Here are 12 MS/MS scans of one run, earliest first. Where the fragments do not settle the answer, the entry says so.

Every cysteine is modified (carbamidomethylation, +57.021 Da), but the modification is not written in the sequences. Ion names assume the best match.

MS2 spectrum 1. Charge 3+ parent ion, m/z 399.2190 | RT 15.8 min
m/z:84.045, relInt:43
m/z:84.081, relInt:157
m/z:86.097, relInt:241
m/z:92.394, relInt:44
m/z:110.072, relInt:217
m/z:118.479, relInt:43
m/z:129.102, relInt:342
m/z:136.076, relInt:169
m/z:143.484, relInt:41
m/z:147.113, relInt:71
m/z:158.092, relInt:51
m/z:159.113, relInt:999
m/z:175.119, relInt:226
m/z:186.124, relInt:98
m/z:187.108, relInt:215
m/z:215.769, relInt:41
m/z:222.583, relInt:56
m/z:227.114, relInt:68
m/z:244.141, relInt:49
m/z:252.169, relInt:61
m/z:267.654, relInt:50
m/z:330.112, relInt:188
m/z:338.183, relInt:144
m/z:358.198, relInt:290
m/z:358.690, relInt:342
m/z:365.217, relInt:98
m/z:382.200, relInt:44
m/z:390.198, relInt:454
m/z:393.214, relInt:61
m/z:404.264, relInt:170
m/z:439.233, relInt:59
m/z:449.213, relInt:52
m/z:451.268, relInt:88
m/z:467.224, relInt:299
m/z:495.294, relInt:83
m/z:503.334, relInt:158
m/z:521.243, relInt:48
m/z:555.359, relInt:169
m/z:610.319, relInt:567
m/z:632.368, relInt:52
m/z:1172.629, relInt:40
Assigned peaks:
ion	m/z
y1	175.12
y3	404.26
y4	503.33
y4++	252.17
y5	632.37
y6++	365.22
b4	467.22
y1-NH3	158.09
b4-H2O	449.21
a4	439.23
parent-H2O+++	393.21
immonium E-H2O	84.05
immonium K-NH3	84.08
immonium L/I	86.10
immonium H	110.07
What it could be:
1. HTDIPEVTKR [highly likely]
Molecular formula: C51H86N16O17
Calculated monoisotopic mass: 1194.6357 Da
Backbone bonds with an ion: 5 of 9

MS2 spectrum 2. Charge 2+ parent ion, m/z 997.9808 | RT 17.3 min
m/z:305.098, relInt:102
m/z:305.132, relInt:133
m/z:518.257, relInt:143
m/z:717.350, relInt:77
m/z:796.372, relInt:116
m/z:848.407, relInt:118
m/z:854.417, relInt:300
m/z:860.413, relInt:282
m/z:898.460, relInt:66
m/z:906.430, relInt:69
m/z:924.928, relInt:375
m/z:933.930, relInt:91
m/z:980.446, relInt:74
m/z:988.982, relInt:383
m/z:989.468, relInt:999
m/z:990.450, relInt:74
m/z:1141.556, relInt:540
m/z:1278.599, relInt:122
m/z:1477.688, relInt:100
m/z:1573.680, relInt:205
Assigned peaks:
ion	m/z
y4	518.26
y6	717.35
y7	854.42
y14++	848.41
b8	898.46
b10	1141.56
b11	1278.60
b13	1477.69
b14++	796.37
b15++	860.41
b16++	924.93
parent-H2O++	988.98
parent-NH3++	989.47
What it could be:
1. LADELRAEQDHAQNQEK [almost certain]
Molecular formula: C81H131N27O32
Calculated monoisotopic mass: 1993.9453 Da
Backbone bonds with an ion: 8 of 16

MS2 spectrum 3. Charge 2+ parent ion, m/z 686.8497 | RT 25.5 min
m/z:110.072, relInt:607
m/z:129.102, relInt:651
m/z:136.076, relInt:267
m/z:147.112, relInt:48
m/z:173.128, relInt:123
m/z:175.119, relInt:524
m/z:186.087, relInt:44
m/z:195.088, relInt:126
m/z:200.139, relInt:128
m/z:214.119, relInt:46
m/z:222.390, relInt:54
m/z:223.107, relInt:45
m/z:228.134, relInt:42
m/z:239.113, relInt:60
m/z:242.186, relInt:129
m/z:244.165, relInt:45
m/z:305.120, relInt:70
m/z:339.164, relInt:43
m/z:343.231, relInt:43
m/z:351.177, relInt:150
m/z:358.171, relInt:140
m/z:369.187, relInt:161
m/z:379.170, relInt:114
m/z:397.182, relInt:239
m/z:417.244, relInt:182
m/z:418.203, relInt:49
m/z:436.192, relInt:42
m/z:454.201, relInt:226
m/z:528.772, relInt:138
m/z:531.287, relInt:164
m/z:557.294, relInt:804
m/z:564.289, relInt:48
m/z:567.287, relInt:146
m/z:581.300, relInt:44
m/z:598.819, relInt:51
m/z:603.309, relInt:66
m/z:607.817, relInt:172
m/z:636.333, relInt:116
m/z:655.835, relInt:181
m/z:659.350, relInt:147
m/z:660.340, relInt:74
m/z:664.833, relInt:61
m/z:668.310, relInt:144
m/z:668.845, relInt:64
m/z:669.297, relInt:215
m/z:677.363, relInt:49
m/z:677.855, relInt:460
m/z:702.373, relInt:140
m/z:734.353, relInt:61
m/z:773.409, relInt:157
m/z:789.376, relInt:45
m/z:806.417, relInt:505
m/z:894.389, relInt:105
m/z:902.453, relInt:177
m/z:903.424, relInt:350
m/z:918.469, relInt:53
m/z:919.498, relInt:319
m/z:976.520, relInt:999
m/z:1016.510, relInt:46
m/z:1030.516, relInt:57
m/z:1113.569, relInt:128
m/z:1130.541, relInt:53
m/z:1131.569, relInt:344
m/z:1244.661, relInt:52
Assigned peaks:
ion	m/z
y1	175.12
y3	418.20
y4	531.29
y5	659.35
y6	806.42
y7	919.50
y8	976.52
y9	1113.57
y9++	557.29
y10++	607.82
y11++	636.33
b4	397.18
b5	454.20
b6	567.29
b4-H2O	379.17
b5-H2O	436.19
a4	369.19
internal-HG	195.09
internal-IN-CO	200.14
internal-IN	228.13
internal-TH	239.11
immonium H	110.07
What it could be:
1. TGTHGIFQINER [almost certain]
Molecular formula: C59H93N19O19
Calculated monoisotopic mass: 1371.6895 Da
Backbone bonds with an ion: 10 of 11

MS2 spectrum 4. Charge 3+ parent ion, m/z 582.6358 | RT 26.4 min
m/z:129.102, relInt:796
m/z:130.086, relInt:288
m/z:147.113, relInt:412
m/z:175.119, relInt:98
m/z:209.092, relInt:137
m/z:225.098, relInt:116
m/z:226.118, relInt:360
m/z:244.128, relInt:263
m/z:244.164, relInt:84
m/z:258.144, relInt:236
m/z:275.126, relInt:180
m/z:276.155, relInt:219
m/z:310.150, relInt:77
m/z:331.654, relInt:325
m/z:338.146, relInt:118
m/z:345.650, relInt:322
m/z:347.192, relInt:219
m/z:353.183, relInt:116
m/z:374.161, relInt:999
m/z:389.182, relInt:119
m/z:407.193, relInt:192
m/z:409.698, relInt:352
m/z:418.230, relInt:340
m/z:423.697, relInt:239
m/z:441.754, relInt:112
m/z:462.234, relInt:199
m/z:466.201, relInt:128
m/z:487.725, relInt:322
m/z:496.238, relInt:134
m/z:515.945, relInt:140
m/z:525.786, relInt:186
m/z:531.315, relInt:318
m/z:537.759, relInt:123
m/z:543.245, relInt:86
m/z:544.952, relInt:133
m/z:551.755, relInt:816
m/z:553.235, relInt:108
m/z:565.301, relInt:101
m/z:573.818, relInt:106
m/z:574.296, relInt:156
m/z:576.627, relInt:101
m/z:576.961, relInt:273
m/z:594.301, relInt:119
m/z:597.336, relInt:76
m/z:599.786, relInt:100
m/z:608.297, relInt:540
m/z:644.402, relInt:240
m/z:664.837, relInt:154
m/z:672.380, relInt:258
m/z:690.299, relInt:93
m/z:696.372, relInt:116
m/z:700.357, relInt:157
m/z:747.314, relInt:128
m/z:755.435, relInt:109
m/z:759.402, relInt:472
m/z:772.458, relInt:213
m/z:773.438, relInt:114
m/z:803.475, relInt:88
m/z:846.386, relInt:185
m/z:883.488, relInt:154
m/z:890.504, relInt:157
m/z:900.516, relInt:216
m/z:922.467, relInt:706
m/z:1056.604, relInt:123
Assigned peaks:
ion	m/z
y1	147.11
y2	276.16
y3	347.19
y4	418.23
y5	531.32
y6	644.40
y7	772.46
y8	900.52
y10	1056.60
y11++	597.34
y14+++	515.95
y15+++	544.95
b3	338.15
b4	466.20
b5	553.24
b6	690.30
b6++	345.65
b7	747.31
b7++	374.16
b8	846.39
b8++	423.70
b9++	487.73
b10++	551.76
b11++	608.30
b12++	664.84
b13++	700.36
y1-H2O	129.10
y1-NH3	130.09
y2-H2O	258.14
y7-NH3	755.44
y8-NH3	883.49
y8-H2O++	441.75
y13-NH3++	696.37
b10-NH3++	543.25
b11-NH3++	599.79
a3	310.15
parent-H2O+++	576.63
parent-NH3+++	576.96
internal-SH	225.10
What it could be:
1. [Acetyl]-ASHQSHGVQQLLAAEK [almost certain]
Molecular formula: C74H120N24O25
Calculated monoisotopic mass: 1744.8856 Da
Backbone bonds with an ion: 15 of 15
Probable co-eluting peptide: DKYSPIWEK [z=2] - b2 244.13, b3 407.19, y3 462.23, y6 759.40, y7 922.47

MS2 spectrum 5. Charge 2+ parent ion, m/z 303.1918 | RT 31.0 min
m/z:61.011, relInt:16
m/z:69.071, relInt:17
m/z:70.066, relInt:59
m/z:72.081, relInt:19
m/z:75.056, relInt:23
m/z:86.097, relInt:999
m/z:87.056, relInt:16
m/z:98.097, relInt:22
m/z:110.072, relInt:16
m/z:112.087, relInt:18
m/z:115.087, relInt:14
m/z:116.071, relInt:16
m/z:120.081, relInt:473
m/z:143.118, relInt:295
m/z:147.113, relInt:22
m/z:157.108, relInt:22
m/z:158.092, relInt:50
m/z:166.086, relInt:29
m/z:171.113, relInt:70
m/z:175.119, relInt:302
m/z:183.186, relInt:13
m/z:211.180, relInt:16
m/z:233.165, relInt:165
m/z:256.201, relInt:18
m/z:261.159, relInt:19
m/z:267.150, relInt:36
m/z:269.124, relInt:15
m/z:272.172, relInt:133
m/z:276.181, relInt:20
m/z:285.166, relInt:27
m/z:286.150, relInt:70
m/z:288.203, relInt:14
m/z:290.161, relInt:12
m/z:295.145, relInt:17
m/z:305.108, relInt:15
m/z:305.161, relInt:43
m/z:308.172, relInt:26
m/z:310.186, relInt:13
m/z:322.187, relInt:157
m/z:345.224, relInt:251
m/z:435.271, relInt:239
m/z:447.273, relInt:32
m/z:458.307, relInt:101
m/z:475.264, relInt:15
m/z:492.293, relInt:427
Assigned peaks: -
What it could be: not identified

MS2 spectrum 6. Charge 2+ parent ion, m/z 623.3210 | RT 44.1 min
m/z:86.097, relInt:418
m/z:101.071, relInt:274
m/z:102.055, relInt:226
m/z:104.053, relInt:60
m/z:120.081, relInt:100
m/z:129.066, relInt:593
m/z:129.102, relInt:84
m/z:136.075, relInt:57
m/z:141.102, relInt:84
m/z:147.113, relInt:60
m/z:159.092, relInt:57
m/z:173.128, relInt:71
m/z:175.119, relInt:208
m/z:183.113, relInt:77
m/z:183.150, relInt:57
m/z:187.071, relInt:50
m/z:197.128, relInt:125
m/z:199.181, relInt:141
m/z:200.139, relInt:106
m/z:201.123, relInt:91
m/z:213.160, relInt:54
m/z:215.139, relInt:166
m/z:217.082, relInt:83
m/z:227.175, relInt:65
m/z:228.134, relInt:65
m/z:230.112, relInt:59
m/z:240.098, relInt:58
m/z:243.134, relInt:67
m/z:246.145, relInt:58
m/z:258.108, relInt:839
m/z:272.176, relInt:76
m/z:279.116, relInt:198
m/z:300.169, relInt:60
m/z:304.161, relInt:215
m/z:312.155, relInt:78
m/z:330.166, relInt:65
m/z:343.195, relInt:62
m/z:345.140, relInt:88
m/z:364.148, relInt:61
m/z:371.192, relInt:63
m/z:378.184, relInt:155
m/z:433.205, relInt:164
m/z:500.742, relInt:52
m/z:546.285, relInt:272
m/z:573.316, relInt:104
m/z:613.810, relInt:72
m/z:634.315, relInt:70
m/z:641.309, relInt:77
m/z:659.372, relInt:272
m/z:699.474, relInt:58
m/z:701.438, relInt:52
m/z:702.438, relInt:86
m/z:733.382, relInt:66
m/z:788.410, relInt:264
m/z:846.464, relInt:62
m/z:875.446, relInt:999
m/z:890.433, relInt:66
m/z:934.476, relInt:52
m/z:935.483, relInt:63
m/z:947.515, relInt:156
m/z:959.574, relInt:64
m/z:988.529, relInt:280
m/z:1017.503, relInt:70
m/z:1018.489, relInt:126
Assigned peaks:
ion	m/z
y1	175.12
y2	304.16
y4	546.29
y6	788.41
b2	201.12
b3	330.17
b2-H2O	183.11
b3-H2O	312.16
a2	173.13
immonium L/I	86.10
immonium Q	101.07
immonium E	102.06
What it could be:
1. TVEQLEEIER [highly likely]
Molecular formula: C52H88N14O21
Calculated monoisotopic mass: 1244.6248 Da
Backbone bonds with an ion: 6 of 9
Probable co-eluting peptide: LWTLVTEQTR [z=2] - b2 300.17, y5 634.32, y6 733.38, y7 846.46, y8 947.52

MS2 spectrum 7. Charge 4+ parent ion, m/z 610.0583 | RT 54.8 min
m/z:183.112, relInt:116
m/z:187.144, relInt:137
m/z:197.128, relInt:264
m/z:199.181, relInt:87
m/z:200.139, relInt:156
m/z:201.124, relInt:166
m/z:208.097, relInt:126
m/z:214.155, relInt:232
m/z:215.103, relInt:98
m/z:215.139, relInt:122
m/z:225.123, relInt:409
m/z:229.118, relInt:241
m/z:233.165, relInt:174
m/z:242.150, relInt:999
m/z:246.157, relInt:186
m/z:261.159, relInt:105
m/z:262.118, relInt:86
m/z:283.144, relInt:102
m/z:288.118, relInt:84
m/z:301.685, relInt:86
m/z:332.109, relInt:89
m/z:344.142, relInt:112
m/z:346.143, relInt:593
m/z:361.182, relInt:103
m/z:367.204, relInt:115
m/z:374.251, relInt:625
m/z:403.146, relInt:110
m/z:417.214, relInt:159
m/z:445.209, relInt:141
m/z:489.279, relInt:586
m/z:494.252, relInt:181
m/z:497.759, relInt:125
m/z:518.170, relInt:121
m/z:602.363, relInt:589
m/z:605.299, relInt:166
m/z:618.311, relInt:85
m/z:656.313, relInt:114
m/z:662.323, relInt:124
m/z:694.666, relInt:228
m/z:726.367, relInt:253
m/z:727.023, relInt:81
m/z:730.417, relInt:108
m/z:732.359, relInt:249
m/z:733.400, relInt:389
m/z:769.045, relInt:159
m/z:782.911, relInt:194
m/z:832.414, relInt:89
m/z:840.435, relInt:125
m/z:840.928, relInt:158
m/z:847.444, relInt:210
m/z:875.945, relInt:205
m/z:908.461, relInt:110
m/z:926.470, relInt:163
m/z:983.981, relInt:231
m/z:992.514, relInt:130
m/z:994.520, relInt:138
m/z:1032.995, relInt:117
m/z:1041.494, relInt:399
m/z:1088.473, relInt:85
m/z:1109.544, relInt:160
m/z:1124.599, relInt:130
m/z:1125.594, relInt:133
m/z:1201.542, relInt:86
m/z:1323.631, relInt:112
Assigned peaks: -
What it could be: not identified

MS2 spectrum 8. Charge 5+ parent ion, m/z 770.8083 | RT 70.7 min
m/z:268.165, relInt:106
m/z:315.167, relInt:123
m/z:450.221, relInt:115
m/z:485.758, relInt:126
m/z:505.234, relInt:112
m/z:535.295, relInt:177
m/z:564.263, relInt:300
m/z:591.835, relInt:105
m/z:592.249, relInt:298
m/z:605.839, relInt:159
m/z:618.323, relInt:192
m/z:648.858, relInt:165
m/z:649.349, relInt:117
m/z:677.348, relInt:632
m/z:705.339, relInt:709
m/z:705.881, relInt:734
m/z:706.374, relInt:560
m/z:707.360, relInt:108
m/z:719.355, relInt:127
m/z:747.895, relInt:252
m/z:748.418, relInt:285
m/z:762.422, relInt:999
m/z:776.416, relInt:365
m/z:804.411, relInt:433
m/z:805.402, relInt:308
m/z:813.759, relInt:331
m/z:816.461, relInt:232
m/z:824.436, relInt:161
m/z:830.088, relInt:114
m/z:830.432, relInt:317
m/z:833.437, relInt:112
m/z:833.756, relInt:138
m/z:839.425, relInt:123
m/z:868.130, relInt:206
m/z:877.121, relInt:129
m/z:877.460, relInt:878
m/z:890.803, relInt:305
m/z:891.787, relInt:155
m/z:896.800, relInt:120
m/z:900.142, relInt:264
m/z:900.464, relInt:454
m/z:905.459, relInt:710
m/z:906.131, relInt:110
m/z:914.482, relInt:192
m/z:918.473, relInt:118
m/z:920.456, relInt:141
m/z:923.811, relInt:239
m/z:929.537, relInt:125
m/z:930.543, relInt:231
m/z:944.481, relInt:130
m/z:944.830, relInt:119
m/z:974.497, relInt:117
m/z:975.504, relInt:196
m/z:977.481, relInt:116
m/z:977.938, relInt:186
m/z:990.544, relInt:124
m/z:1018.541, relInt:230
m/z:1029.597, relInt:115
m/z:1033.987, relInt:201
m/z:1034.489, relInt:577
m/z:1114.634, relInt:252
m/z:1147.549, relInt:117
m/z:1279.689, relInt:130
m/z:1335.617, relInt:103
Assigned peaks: -
What it could be: not identified

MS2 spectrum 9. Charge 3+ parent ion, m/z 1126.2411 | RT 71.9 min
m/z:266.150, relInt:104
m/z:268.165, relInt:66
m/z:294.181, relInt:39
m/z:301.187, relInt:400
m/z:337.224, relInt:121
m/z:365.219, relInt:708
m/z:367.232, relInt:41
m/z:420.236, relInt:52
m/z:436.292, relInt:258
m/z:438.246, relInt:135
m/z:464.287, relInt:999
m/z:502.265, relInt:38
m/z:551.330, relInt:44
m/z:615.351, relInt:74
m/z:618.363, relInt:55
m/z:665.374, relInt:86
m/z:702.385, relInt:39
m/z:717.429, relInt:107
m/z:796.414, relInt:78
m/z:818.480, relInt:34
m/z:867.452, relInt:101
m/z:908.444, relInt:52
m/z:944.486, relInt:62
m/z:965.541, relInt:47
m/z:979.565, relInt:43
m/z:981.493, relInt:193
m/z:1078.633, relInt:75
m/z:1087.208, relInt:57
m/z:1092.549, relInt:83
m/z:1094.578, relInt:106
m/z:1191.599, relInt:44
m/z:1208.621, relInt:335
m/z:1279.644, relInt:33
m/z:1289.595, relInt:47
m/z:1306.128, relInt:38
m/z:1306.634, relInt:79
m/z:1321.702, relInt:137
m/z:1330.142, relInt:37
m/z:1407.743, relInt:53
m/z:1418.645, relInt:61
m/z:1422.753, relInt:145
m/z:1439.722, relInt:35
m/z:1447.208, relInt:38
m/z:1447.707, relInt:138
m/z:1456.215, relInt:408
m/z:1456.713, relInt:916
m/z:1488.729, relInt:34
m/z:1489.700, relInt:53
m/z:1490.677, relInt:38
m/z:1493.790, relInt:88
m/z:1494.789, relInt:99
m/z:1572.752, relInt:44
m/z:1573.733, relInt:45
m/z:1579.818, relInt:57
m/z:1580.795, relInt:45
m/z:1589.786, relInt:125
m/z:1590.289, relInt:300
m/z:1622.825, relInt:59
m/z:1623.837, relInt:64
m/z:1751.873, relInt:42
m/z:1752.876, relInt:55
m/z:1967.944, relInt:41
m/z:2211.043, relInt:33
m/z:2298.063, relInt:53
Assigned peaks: -
What it could be: no reliable match

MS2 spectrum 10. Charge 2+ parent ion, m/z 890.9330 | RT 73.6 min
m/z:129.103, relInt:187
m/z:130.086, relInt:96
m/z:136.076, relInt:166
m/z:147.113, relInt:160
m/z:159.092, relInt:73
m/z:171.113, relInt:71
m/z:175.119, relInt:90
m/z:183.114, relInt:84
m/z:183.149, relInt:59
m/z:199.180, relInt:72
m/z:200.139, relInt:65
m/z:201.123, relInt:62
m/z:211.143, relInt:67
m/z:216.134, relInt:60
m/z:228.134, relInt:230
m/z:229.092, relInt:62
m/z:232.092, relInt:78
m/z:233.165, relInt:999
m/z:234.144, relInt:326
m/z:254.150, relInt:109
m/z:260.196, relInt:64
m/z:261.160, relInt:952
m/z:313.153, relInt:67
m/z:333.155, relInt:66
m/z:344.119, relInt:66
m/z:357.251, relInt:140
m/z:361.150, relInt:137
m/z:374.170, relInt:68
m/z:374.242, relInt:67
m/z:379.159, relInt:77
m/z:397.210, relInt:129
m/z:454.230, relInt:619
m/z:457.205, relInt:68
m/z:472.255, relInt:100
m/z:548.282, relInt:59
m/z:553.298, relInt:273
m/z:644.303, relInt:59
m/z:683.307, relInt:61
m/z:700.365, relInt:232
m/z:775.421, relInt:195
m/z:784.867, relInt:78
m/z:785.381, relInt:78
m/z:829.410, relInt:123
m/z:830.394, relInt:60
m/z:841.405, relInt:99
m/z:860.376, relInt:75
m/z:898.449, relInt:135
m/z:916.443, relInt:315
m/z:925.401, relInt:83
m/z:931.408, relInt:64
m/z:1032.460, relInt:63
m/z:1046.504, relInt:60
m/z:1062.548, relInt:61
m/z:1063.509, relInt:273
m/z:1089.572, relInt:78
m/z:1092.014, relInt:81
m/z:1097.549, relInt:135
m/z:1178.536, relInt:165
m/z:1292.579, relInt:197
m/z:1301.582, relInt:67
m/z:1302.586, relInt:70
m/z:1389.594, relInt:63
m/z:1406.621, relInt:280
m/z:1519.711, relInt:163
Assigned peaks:
ion	m/z
y1	147.11
y2	234.14
y3	397.21
y4	454.23
y5	553.30
y6	700.37
y7	829.41
y8	916.44
y9	1063.51
y10	1178.54
y11	1292.58
b2	261.16
b3	374.24
y1-H2O	129.10
y1-NH3	130.09
y2-H2O	216.13
y12-H2O	1389.59
a2	233.17
immonium Y	136.08
What it could be:
1. FLLDNDFSEFVGYSK [highly likely]
Molecular formula: C84H117N17O26
Calculated monoisotopic mass: 1779.8356 Da
Backbone bonds with an ion: 13 of 14

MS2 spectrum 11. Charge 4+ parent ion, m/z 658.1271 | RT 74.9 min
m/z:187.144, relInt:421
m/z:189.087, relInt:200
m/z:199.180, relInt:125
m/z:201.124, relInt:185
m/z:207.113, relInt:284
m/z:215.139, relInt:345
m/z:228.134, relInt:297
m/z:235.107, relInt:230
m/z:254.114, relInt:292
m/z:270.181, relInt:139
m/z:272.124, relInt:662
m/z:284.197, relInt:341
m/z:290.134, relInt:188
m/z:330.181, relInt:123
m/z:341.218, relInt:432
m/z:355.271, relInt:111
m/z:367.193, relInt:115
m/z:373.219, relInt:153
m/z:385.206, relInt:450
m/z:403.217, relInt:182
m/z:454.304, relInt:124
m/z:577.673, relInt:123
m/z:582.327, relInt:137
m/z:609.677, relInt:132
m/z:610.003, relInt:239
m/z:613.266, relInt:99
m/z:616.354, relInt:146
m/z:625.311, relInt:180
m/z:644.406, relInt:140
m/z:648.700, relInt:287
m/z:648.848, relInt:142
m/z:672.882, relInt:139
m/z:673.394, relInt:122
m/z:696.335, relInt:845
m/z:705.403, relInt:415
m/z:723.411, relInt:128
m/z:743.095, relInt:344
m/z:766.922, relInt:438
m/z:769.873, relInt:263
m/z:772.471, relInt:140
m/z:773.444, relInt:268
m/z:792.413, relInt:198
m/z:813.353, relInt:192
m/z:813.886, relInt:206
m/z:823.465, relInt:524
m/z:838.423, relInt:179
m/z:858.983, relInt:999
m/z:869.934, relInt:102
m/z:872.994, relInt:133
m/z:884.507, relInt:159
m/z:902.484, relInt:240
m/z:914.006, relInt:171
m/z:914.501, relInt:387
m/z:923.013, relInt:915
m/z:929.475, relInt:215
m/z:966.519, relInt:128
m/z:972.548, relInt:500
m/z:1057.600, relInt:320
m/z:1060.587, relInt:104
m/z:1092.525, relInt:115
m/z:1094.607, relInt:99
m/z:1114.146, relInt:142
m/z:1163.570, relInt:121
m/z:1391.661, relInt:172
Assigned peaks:
ion	m/z
y5	625.31
y7	838.42
y8	966.52
y9	1094.61
y11++	672.88
y12++	723.41
y13++	766.92
y14++	823.47
y15++	858.98
y16++	923.01
y17++	972.55
y17+++	648.70
y19++	1057.60
y19+++	705.40
y20++	1114.15
y20+++	743.10
b2	189.09
b3	290.13
b4	403.22
y16-H2O++	914.01
y16-NH3++	914.50
b3-H2O	272.12
b4-H2O	385.21
internal-TL-CO	187.14
internal-LS	201.12
internal-TL	215.14
internal-VQ	228.13
internal-GLV	270.18
internal-LLG	284.20
internal-LVQ	341.22
What it could be:
1. STTLLGLVQALSTHLKKNVFATMR [almost certain]
Molecular formula: C117H201N33O33S
Calculated monoisotopic mass: 2628.4785 Da
Backbone bonds with an ion: 15 of 23

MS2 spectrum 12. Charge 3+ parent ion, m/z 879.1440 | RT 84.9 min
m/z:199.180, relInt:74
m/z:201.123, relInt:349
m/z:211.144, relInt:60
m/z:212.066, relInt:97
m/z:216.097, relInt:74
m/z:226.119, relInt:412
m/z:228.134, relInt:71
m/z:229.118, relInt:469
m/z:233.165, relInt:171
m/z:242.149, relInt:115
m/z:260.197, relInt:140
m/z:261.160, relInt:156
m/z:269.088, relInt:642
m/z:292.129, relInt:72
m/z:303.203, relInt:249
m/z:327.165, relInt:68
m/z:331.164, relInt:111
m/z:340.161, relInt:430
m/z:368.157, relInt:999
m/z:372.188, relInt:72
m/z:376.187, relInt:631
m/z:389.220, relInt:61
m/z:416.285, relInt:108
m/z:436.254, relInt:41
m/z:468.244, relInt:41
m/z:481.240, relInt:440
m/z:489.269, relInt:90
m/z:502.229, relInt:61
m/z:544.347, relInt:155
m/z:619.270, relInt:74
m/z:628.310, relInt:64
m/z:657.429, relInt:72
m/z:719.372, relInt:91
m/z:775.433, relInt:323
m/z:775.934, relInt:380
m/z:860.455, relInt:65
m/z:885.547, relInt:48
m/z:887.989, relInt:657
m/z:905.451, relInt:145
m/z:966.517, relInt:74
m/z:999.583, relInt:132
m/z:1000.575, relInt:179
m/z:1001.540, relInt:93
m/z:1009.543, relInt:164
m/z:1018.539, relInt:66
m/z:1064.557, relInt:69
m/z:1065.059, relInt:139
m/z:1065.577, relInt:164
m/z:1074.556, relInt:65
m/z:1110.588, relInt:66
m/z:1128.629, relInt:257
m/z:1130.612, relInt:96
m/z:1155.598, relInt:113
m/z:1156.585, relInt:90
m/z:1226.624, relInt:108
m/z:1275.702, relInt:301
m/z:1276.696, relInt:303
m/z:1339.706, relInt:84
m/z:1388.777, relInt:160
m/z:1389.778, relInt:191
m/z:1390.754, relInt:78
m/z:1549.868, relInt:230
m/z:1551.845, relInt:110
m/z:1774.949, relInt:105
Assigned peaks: -
What it could be: unassigned

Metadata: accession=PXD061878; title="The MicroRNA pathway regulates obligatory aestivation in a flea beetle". This one is from Psylliodes chrysocephalus. The sample: material: whole body, adult females (pool of 4). Protease for the digest: trypsin. Instrument and fragmentation method: Q Exactive, HCD.